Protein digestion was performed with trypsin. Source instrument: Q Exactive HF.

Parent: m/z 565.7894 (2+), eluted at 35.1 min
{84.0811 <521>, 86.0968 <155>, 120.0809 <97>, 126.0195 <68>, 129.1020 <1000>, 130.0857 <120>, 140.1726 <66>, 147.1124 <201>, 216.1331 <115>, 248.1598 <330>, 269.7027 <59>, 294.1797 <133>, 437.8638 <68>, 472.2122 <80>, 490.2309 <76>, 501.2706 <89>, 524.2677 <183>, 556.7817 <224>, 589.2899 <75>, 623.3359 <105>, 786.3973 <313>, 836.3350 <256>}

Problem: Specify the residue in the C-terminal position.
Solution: It is lysine (K).

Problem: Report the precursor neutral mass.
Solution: The neutral mass is 1129.564 Da, from (m/z − 1.00728) × 2.

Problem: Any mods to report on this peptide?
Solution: No, none to report.

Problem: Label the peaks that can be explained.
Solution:
129.10: y1-18
84.08: K-17 immonium
248.16: y2
786.40: y6
556.78: p-18(2+)
147.11: y1
524.27: y4
130.09: y1-17
216.13: SK internal
623.34: y5
120.08: F immonium
501.27: y8(2+)
490.23: b4-18
589.29: b5-18

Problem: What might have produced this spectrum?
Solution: ESKYVFETK, 0.99